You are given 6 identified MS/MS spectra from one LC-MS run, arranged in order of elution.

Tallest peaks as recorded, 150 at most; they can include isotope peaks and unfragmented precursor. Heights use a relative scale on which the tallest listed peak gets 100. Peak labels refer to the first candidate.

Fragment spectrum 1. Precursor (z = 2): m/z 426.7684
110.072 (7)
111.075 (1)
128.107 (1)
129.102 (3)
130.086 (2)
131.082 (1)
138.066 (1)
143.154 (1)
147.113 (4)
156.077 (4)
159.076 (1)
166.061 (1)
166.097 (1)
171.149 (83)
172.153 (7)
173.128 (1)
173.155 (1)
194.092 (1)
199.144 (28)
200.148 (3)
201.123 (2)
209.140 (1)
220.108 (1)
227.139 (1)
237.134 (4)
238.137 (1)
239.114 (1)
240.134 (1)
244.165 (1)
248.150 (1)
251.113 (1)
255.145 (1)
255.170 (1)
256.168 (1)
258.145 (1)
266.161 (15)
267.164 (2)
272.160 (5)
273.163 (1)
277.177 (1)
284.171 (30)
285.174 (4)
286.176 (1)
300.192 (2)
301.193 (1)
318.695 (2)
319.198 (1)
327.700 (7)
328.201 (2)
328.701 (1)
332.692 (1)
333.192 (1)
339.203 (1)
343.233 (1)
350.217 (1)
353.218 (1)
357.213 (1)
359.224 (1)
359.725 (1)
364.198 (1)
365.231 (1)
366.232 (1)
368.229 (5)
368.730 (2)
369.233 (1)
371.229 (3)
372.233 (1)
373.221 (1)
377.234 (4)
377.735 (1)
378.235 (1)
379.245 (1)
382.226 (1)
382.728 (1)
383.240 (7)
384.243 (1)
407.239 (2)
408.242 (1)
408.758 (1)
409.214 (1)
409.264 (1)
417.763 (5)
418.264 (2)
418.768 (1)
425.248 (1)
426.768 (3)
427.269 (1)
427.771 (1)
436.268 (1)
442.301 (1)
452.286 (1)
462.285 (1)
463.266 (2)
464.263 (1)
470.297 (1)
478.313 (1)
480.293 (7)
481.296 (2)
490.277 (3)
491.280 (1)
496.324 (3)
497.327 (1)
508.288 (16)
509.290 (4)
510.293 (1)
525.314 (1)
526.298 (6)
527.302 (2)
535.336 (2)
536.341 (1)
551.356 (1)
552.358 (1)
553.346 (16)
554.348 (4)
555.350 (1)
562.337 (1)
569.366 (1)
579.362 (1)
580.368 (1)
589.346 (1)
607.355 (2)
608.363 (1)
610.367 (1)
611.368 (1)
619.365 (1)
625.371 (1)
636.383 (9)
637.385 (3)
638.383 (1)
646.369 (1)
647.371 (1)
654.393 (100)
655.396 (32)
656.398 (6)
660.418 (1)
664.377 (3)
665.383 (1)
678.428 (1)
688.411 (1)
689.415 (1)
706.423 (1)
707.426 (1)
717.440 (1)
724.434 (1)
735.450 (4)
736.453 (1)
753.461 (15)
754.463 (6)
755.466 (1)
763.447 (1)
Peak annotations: 147.113 [y1]; 284.171 [y2]; 383.240 [y3]; 496.324 [y4]; 553.346 [y5]; 277.177 [y5^2]; 654.393 [y6]; 327.700 [y6^2]; 753.461 [y7]; 377.234 [y7^2]; 199.144 [b2]; 300.192 [b3]; 357.213 [b4]; 470.297 [b5]; 569.366 [b6]; 706.423 [b7]; 129.102 [y1-H2O]; 130.086 [y1-NH3]; 266.161 [y2-H2O]; 365.231 [y3-H2O]; 478.313 [y4-H2O]; 636.383 [y6-H2O]; 318.695 [y6-H2O^2]; 735.450 [y7-H2O]; 368.229 [y7-H2O^2]; 339.203 [b4-H2O]; 452.286 [b5-H2O]; 551.356 [b6-H2O]; 688.411 [b7-H2O]; 171.149 [a2]; 442.301 [a5]; 678.428 [a7]; 417.763 [prec-H2O^2]; 426.768 [prec^2]; 131.082 [int. TG-CO]; 159.076 [int. TG]; 173.128 [int. VT-CO]; 201.123 [int. VT]; 209.140 [int. VH-CO]; 237.134 [int. VH]; 240.134 [int. VTG-H2O]; 258.145 [int. VTG]; 272.160 [int. TGL]; 350.217 [int. LVH]; 371.229 [int. VTGL]; 407.239 [int. GLVH]; 110.072 [Imm-H]; 111.075 [Imm-H iso1]; 172.153 [a2 iso1]; 173.155 [a2 iso2]; 200.148 [b2 iso1]; 238.137 [int. VH iso1]; 267.164 [y2-H2O iso1]; 273.163 [int. TGL iso1]; 285.174 [y2 iso1]; 286.176 [y2 iso2]; 301.193 [b3 iso1]; 319.198 [y6-H2O^2 iso1]; 328.201 [y6^2 iso1]; 328.701 [y6^2 iso2]; 366.232 [y3-H2O iso1]; 368.730 [y7-H2O^2 iso1]; 369.233 [y7-H2O^2 iso2]; 372.233 [int. VTGL iso1]; 377.735 [y7^2 iso1]; 378.235 [y7^2 iso2]; 384.243 [y3 iso1]; 408.242 [int. GLVH iso1]; 418.264 [prec-H2O^2 iso1]; 418.768 [prec-H2O^2 iso2]; 427.269 [prec^2 iso1]; 427.771 [prec^2 iso2]; 497.327 [y4 iso1]; 552.358 [b6-H2O iso1]; 554.348 [y5 iso1]; 555.350 [y5 iso2]; 637.385 [y6-H2O iso1]; 638.383 [y6-H2O iso2]; 655.396 [y6 iso1]; 656.398 [y6 iso2]; 689.415 [b7-H2O iso1]; 707.426 [b7 iso1]; 736.453 [y7-H2O iso1]; 754.463 [y7 iso1]; 755.466 [y7 iso2]
Proposed peptide: VVTGLVHK
P(correct): 0.99
Modifications: none
Elemental formula: C39H69N11O10
Theoretical neutral mass: 851.5229 Da
Source protein: Malonate--CoA ligase ACSF3, mitochondrial (ACSF3, Q4G176)
Protein positions: 222-229
Order not shown by the fragments: none

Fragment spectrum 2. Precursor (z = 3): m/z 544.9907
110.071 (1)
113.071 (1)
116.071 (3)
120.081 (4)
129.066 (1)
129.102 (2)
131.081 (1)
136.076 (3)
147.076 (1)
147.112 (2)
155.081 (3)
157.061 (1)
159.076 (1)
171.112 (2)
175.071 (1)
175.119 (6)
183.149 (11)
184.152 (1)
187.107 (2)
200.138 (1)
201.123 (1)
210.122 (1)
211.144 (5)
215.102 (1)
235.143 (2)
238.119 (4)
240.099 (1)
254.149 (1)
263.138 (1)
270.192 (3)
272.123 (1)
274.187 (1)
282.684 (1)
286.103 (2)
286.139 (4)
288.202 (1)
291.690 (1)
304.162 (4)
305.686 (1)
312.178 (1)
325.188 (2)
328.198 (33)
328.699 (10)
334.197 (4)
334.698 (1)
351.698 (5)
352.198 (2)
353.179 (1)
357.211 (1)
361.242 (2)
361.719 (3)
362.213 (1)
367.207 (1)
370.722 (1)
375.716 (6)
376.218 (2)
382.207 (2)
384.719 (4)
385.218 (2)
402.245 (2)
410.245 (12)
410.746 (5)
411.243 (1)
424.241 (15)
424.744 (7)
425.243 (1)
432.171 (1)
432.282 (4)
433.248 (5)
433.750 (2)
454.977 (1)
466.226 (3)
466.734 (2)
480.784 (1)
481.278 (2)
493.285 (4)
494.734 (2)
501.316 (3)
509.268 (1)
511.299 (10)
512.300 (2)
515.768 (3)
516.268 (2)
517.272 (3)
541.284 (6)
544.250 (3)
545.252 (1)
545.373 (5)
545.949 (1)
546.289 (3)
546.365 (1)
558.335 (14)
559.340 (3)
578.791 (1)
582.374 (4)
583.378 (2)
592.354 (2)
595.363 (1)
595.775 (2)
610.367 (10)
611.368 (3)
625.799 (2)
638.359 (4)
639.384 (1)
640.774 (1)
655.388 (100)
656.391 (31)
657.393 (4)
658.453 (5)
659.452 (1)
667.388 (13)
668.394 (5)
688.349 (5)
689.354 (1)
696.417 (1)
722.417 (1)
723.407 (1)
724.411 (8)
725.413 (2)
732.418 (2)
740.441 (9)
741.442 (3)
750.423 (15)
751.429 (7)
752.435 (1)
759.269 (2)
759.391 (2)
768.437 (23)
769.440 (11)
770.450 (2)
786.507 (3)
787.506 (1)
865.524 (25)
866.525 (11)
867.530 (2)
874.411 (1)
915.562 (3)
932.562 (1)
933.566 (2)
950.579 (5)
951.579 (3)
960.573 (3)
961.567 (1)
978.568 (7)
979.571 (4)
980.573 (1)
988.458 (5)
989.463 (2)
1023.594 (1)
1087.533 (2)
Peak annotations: 175.119 [y1]; 274.187 [y2]; 402.245 [y3]; 501.316 [y4]; 558.335 [y5]; 655.388 [y6]; 328.198 [y6^2]; 865.524 [y8]; 1023.594 [y10]; 270.192 [b2]; 511.299 [b5]; 610.367 [b6]; 305.686 [b6^2]; 667.388 [b7]; 334.197 [b7^2]; 768.437 [b8]; 384.719 [b8^2]; 433.248 [b9^2]; 978.568 [b10]; 638.359 [y6-NH3]; 493.285 [b5-H2O]; 592.354 [b6-H2O]; 750.423 [b8-H2O]; 375.716 [b8-H2O^2]; 424.241 [b9-H2O^2]; 480.784 [b10-H2O^2]; 481.278 [b10-NH3^2]; 582.374 [a6]; 740.441 [a8]; 950.579 [a10]; 131.081 [int. GT-CO]; 155.081 [int. PG]; 159.076 [int. GT]; 183.149 [int. LP-CO]; 187.107 [int. SV]; 211.144 [int. LP]; 254.149 [int. PGV]; 382.207 [int. PGVQ]; 184.152 [int. LP-CO iso1]; 328.699 [y6^2 iso1]; 334.698 [b7^2 iso1]; 376.218 [b8-H2O^2 iso1]; 385.218 [b8^2 iso1]; 424.744 [b9-H2O^2 iso1]; 425.243 [b9-H2O^2 iso2]; 433.750 [b9^2 iso1]; 512.300 [b5 iso1]; 559.340 [y5 iso1]; 583.378 [a6 iso1]; 611.368 [b6 iso1]; 656.391 [y6 iso1]; 657.393 [y6 iso2]; 668.394 [b7 iso1]; 741.442 [a8 iso1]; 751.429 [b8-H2O iso1]; 752.435 [b8-H2O iso2]; 769.440 [b8 iso1]; 770.450 [b8 iso2]; 866.525 [y8 iso1]; 867.530 [y8 iso2]; 951.579 [a10 iso1]; 979.571 [b10 iso1]; 980.573 [b10 iso2]
Proposed peptide: RLPGSVGTPLPGVQVR
P(correct): 0.99
Modifications: none
Elemental formula: C72H125N23O20
Theoretical neutral mass: 1631.9471 Da
Source protein: Malonate--CoA ligase ACSF3, mitochondrial (ACSF3, Q4G176)
Protein positions: 373-388
Order not shown by the fragments: R1-L2, P3-S5

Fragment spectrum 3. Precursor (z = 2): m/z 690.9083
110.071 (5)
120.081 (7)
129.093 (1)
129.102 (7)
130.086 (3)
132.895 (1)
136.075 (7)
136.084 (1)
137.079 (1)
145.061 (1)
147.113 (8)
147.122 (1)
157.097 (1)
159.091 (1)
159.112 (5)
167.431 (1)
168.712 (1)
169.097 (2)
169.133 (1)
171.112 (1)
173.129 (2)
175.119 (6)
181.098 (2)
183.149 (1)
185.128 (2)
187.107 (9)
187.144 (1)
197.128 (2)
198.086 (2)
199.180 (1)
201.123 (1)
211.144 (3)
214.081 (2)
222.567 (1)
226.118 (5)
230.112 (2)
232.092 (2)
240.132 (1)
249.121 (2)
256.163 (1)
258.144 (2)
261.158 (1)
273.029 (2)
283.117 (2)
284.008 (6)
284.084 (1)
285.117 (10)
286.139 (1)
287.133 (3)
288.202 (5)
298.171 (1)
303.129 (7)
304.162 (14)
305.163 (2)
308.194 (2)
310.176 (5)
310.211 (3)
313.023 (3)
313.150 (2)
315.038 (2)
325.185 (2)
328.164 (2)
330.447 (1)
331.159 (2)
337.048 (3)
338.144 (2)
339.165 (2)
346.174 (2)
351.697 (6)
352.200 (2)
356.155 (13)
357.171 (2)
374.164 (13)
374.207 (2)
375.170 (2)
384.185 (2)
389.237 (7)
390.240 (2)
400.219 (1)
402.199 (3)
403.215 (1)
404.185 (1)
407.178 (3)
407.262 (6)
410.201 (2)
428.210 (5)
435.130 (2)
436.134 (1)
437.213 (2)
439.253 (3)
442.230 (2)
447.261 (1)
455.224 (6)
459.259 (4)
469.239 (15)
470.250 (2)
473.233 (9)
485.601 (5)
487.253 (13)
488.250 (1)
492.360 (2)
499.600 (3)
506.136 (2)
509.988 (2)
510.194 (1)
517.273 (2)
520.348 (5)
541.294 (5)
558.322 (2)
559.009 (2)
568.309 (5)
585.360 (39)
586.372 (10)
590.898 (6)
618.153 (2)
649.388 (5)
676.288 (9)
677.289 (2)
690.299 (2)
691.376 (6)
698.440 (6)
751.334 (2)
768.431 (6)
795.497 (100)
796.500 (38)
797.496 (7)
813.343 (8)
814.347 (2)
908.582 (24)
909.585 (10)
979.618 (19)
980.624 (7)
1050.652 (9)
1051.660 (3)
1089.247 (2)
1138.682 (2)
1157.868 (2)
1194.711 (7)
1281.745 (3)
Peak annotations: 147.113 [y1]; 389.237 [y3]; 585.360 [y5]; 698.440 [y6]; 795.497 [y7]; 908.582 [y8]; 979.618 [y9]; 1050.652 [y10]; 1194.711 [y12]; 1281.745 [y13]; 187.107 [b2]; 331.159 [b4]; 402.199 [b5]; 473.233 [b6]; 129.102 [y1-H2O]; 130.086 [y1-NH3]; 258.144 [y2-H2O]; 169.097 [b2-H2O]; 226.118 [b3-H2O]; 313.150 [b4-H2O]; 384.185 [b5-H2O]; 455.224 [b6-H2O]; 568.309 [b7-H2O]; 159.112 [a2]; 145.061 [int. SG]; 169.133 [int. PV-CO]; 183.149 [int. LP-CO]; 185.128 [int. AL]; 197.128 [int. PV]; 211.144 [int. LP]; 214.081 [int. SGS-H2O]; 230.112 [int. SAA]; 232.092 [int. SGS]; 256.163 [int. AAL]; 287.133 [int. GSAA]; 303.129 [int. SGSA]; 308.194 [int. PLP]; 310.211 [int. LPV]; 407.262 [int. PLPV]; 439.253 [int. PVLE]; 520.348 [int. PLPVL]; 649.388 [int. PLPVLE]; 390.240 [y3 iso1]; 796.500 [y7 iso1]; 909.585 [y8 iso1]; 980.624 [y9 iso1]; 1051.660 [y10 iso1]
Proposed peptide: VSGSAALPLPVLEK
P(correct): 0.99
Modifications: none
Elemental formula: C63H109N15O19
Theoretical neutral mass: 1379.8024 Da
Source protein: Malonate--CoA ligase ACSF3, mitochondrial (ACSF3, Q4G176)
Protein positions: 329-342
Order not shown by the fragments: G3-S4, P10-V11, L12-E13

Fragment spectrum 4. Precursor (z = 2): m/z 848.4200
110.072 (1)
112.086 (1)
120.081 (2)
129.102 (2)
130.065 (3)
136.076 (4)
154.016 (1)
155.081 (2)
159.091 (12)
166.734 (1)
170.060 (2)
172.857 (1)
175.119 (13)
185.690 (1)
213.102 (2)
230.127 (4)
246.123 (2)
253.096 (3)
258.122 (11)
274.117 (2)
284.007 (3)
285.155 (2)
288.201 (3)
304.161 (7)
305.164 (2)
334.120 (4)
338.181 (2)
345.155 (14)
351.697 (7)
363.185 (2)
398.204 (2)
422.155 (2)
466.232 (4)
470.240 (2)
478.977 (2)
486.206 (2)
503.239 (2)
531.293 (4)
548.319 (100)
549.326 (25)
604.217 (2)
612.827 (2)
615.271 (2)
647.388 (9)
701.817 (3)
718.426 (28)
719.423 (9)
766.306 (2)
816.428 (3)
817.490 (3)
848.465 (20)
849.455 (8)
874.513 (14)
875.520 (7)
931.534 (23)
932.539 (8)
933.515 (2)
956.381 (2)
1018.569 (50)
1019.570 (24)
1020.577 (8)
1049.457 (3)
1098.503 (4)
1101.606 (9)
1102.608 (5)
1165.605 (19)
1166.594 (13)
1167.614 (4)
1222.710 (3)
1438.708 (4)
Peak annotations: 175.119 [y1]; 338.181 [y2]; 548.319 [y4]; 647.388 [y5]; 718.426 [y6]; 817.490 [y7]; 874.513 [y8]; 931.534 [y9]; 1018.569 [y10]; 1165.605 [y11]; 1438.708 [y13]; 258.122 [b2]; 345.155 [b3]; 1049.457 [b10]; 531.293 [y4-NH3]; 1101.606 [y11-CH4SO]; 230.127 [a2]; 246.123 [int. SW-CO]; 274.117 [int. SW]; 285.155 [int. GGVA]; 334.120 [int. WM[Oxidation]]; 112.086 [Imm-R-NH3]; 136.076 [Imm-Y]; 159.091 [Imm-W]; 549.326 [y4 iso1]; 719.423 [y6 iso1]; 875.520 [y8 iso1]; 932.539 [y9 iso1]; 1019.570 [y10 iso1]; 1020.577 [y10 iso2]; 1102.608 [y11-CH4SO iso1]
Proposed peptide: WASWM[Oxidation]SGGVAVPLYR
P(correct): 0.99
Modifications: oxidation on M5
Elemental formula: C79H114N20O20S
Theoretical neutral mass: 1694.8239 Da
Source protein: Malonate--CoA ligase ACSF3, mitochondrial (ACSF3, Q4G176)
Protein positions: 113-127
Order not shown by the fragments: W1-A2, P12-L13

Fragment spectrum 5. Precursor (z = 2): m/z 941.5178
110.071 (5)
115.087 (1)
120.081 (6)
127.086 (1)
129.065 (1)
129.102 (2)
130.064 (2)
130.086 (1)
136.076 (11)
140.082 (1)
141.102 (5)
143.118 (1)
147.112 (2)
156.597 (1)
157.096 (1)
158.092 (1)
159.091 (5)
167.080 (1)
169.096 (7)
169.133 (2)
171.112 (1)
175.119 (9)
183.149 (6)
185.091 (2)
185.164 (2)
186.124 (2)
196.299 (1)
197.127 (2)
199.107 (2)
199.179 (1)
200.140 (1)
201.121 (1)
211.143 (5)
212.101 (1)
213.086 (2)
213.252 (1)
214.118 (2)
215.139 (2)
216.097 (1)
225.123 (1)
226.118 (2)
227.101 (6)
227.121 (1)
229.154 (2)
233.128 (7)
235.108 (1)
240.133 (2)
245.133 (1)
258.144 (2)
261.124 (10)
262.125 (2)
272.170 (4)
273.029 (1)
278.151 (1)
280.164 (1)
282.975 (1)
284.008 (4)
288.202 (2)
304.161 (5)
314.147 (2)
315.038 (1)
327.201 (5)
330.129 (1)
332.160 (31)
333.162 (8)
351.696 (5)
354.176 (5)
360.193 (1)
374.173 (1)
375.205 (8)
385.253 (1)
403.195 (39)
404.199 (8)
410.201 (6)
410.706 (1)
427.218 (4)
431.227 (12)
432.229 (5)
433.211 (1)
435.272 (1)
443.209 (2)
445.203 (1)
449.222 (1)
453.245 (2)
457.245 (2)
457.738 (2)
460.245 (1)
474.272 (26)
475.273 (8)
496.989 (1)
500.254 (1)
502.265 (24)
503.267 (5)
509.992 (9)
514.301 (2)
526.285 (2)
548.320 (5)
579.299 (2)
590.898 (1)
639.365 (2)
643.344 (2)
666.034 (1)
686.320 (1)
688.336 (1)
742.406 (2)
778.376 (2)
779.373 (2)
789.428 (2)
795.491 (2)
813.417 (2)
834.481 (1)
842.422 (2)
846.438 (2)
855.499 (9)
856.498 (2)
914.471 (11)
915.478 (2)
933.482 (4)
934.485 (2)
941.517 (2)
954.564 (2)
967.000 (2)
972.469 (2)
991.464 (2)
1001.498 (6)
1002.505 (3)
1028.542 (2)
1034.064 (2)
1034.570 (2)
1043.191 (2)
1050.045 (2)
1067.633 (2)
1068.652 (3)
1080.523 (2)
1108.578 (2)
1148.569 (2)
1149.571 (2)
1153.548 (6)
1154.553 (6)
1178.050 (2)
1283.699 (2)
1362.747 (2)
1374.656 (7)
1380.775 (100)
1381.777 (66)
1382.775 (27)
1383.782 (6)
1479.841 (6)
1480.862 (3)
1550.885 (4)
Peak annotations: 175.119 [y1]; 272.170 [y2]; 385.253 [y3]; 514.301 [y4]; 643.344 [y5]; 742.406 [y6]; 855.499 [y7]; 954.564 [y8]; 1067.633 [y9]; 1283.699 [y11]; 1380.775 [y12]; 1479.841 [y13]; 1550.885 [y14]; 169.096 [b2]; 332.160 [b3]; 403.195 [b4]; 502.265 [b5]; 158.092 [y1-NH3]; 1362.747 [y12-H2O]; 314.147 [b3-H2O]; 141.102 [a2]; 304.161 [a3]; 375.205 [a4]; 474.272 [a5]; 941.517 [prec^2]; 143.118 [int. AV-CO]; 157.096 [int. PS-CO]; 167.080 [int. PS-H2O]; 169.133 [int. VP-CO]; 171.112 [int. AV]; 183.149 [int. IP-CO]; 185.091 [int. PS]; 197.127 [int. VP]; 211.143 [int. IP]; 233.128 [int. PY-CO]; 235.108 [int. YA]; 261.124 [int. PY]; 427.218 [int. PSEL]; 431.227 [int. PYAV]; 526.285 [int. PSELV]; 136.076 [Imm-Y]; 262.125 [int. PY iso1]; 333.162 [b3 iso1]; 404.199 [b4 iso1]; 432.229 [int. PYAV iso1]; 475.273 [a5 iso1]; 503.267 [b5 iso1]; 856.498 [y7 iso1]; 1381.777 [y12 iso1]; 1382.775 [y12 iso2]; 1383.782 [y12 iso3]
Proposed peptide: APYAVPSELVLVEEIPR
P(correct): 0.99
Modifications: none
Elemental formula: C87H140N20O26
Theoretical neutral mass: 1881.0248 Da
Source protein: Malonate--CoA ligase ACSF3, mitochondrial (ACSF3, Q4G176)
Protein positions: 542-558
Order not shown by the fragments: A1-P2, S7-E8

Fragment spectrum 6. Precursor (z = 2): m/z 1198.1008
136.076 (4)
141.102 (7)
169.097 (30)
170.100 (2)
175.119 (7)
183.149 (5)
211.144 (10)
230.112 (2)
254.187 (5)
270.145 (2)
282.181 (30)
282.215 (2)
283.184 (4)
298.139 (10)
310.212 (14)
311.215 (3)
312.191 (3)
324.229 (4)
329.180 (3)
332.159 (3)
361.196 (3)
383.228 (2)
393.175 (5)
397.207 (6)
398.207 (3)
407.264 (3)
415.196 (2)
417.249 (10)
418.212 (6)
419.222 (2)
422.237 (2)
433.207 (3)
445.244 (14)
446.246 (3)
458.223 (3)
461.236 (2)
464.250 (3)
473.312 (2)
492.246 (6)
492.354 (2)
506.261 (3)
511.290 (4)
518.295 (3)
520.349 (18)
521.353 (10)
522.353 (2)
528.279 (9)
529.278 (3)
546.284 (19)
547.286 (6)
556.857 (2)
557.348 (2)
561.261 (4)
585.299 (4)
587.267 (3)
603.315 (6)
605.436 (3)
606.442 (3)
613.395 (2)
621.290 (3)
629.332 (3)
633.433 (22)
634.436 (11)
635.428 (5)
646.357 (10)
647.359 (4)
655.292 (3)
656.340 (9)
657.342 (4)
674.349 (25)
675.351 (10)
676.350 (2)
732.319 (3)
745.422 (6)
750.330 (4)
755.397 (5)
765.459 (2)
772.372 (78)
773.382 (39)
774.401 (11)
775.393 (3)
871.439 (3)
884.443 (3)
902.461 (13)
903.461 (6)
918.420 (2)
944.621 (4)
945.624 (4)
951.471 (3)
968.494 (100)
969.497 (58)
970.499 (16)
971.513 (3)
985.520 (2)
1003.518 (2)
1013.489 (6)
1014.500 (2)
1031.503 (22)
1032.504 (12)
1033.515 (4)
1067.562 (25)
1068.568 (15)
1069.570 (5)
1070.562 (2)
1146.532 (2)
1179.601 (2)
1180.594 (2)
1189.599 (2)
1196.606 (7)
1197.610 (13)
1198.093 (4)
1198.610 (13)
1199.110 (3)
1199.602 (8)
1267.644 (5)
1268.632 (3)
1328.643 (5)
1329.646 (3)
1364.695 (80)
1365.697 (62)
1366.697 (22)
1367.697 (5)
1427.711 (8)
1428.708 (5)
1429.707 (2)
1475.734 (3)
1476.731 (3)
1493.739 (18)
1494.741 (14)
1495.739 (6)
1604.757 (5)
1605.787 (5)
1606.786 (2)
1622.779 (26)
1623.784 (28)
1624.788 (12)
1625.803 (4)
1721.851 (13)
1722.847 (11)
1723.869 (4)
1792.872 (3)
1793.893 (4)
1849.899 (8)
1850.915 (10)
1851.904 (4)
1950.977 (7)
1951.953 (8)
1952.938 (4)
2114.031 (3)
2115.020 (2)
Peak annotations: 175.119 [y1]; 361.196 [y2]; 772.372 [y6]; 871.439 [y7]; 968.494 [y8]; 1067.562 [y9]; 1267.644 [y11]; 1364.695 [y12]; 1493.739 [y13]; 1622.779 [y14]; 1721.851 [y15]; 1792.872 [y16]; 2114.031 [y19]; 169.097 [b2]; 282.181 [b3]; 445.244 [b4]; 603.315 [b6]; 674.349 [b7]; 902.461 [b9]; 1031.503 [b10]; 1328.643 [b13]; 1427.711 [b14]; 951.471 [y8-NH3]; 1475.734 [y13-H2O]; 1604.757 [y14-H2O]; 528.279 [b5-H2O]; 585.299 [b6-H2O]; 656.340 [b7-H2O]; 884.443 [b9-H2O]; 1013.489 [b10-H2O]; 141.102 [a2]; 254.187 [a3]; 417.249 [a4]; 646.357 [a7]; 1198.093 [prec^2]; 230.112 [int. TGA]; 298.139 [int. EPA]; 329.180 [int. TGAV]; 393.175 [int. YTGA]; 397.207 [int. PAEV]; 136.076 [Imm-Y]; 170.100 [b2 iso1]; 283.184 [b3 iso1]; 398.207 [int. PAEV iso1]; 446.246 [b4 iso1]; 529.278 [b5-H2O iso1]; 647.359 [a7 iso1]; 657.342 [b7-H2O iso1]; 675.351 [b7 iso1]; 676.350 [b7 iso2]; 773.382 [y6 iso1]; 903.461 [b9 iso1]; 969.497 [y8 iso1]; 970.499 [y8 iso2]; 1014.500 [b10-H2O iso1]; 1032.504 [b10 iso1]; 1033.515 [b10 iso2]; 1068.568 [y9 iso1]; 1069.570 [y9 iso2]; 1329.646 [b13 iso1]; 1365.697 [y12 iso1]; 1366.697 [y12 iso2]; 1367.697 [y12 iso3]; 1428.708 [b14 iso1]; 1429.707 [b14 iso2]; 1476.731 [y13-H2O iso1]; 1494.741 [y13 iso1]; 1495.739 [y13 iso2]; 1623.784 [y14 iso1]; 1624.788 [y14 iso2]; 1625.803 [y14 iso3]; 1722.847 [y15 iso1]; 2115.020 [y19 iso1]
Proposed peptide: PAIYTGAVEEPAEVPVPEQGWR
P(correct): 0.99
Modifications: none
Elemental formula: C109H163N27O34
Theoretical neutral mass: 2394.1856 Da
Source protein: Malonate--CoA ligase ACSF3, mitochondrial (ACSF3, Q4G176)
Protein positions: 172-193
Order not shown by the fragments: P1-A2, T5-G6, A12-E13, P17-G20

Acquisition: Biological source: Homo sapiens. Fragmentation | HCD.